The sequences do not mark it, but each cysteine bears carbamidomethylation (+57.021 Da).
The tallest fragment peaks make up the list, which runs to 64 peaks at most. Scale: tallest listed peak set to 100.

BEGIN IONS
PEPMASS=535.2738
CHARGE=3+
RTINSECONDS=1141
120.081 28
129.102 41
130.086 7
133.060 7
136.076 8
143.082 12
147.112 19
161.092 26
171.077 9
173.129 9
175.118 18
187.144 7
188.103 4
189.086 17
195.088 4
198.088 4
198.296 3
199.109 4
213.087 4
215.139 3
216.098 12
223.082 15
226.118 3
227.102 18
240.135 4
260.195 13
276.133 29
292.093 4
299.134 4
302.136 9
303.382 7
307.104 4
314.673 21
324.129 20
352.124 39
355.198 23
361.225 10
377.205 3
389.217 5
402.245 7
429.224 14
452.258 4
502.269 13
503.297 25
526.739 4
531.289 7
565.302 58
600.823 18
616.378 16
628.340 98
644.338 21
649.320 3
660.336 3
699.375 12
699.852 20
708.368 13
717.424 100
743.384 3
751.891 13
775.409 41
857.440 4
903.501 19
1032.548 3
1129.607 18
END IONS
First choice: TSQSAPEKFPENLR, 99%
Explained intensity: 53%
Order not shown by the fragments: N12-L13
Assigned peaks:
* 175.118 = y(1)
* 402.245 = y(3)
* 531.289 = y(4)
* 628.340 = y(5)
* 314.673 = y(5)^2
* 775.409 = y(6)
* 903.501 = y(7)
* 452.258 = y(7)^2
* 1032.548 = y(8)
* 1129.607 = y(9)
* 565.302 = y(9)^2
* 600.823 = y(10)^2
* 644.338 = y(11)^2
* 708.368 = y(12)^2
* 751.891 = y(13)^2
* 189.086 = b(2)
* 699.852 = y(12)-17^2
* 171.077 = b(2)-18
* 299.134 = b(3)-18
* 161.092 = a(2)
* 188.103 = int SQ-28
* 198.088 = int SQ-18
* 199.109 = int PE-28
* 216.098 = int SQ
* 227.102 = int PE
* 355.198 = int PEK
* 502.269 = int PEKF
* 120.081 = imm. F

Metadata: The enzyme used for digestion was trypsin. The fragmentation method was HCD.